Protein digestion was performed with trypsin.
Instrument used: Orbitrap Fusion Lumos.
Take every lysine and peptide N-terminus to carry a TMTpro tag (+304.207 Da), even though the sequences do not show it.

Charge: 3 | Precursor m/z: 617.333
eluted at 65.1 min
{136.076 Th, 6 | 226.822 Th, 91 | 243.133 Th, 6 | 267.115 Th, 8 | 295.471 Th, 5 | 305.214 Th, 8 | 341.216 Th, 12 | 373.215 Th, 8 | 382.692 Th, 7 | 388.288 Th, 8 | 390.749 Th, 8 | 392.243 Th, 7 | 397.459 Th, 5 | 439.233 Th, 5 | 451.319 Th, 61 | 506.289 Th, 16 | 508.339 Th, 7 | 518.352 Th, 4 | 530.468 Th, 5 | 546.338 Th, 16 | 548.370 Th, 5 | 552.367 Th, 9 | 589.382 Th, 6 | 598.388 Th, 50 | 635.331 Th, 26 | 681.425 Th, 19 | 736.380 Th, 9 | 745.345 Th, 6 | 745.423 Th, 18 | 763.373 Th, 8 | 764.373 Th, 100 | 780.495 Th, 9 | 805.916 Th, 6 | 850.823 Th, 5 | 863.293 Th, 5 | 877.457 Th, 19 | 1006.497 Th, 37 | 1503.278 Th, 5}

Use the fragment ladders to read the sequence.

The precursor at m/z 617.333, charge 3+, has a neutral mass of 1848.977 Da.

y series read C-terminus first; origin at water plus a proton (19.018):
y1 451.319: +432.301 = K(+304.21)
y2 598.388: +147.069 = F
y3 745.423: +147.035 = M(+15.99)
Final y -> MH+: 1104.56 = an unassigned stretch

b series from the N-terminal end, starting value H+ (1.007):
b1 392.243: +391.236 = S with the terminal +304.21
b2 506.289: +114.046 = N
b3 635.331: +129.042 = E
b4 764.373: +129.042 = E
b5 877.457: +113.084 = L/I
b6 1006.497: +129.040 = E

Between the cleavages of b 1006.497 and y 745.423, by the precursor mass: 99.07 = V

Match = SNEEIEVM(+15.99)FK, mass (calc.) = 1848.979 Da. The steps do not tell L from I, so the letters chosen there are not shown by the ladders.

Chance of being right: 99%
Peak labels: 243.133: int(EI), 305.214: tag ion, 341.216: y3-CH4SO^2, 373.215: y3^2, 392.243: b1, 451.319: y1, 506.289: b2, 598.388: y2, 635.331: b3, 681.425: y3-CH4SO, 736.380: a4, 745.423: y3, 764.373: b4, 780.495: y4-CH4SO, 877.457: b5, 1006.497: b6